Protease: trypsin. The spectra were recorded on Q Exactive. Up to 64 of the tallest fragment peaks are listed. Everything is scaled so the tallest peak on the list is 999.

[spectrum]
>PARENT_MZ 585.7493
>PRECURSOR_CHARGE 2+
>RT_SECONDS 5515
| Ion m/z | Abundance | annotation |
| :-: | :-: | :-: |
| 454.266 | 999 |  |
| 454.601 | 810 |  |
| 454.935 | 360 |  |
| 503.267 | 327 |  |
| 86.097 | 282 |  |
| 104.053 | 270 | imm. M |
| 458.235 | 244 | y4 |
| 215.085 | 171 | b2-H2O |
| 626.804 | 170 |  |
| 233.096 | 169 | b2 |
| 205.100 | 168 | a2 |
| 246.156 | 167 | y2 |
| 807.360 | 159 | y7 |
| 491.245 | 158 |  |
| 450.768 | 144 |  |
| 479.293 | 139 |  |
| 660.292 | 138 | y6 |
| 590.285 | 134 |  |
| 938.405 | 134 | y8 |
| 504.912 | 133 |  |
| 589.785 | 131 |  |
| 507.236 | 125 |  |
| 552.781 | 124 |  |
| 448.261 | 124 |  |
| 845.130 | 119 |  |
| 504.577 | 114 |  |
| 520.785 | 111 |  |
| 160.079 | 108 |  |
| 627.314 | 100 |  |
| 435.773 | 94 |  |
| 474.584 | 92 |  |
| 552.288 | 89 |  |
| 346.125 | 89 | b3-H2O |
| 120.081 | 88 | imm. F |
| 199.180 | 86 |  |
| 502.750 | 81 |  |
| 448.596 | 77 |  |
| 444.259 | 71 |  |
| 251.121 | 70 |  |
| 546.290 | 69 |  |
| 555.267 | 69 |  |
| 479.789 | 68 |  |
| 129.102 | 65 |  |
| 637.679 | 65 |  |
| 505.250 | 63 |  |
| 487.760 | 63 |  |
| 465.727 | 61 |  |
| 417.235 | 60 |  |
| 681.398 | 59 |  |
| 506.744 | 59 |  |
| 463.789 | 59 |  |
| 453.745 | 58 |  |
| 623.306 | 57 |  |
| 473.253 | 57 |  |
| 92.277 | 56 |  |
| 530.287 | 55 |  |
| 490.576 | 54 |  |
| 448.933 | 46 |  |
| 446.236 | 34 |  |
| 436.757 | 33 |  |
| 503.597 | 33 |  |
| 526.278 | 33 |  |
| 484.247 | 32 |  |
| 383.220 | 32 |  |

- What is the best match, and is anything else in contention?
  MTMFSDPDAR [secure]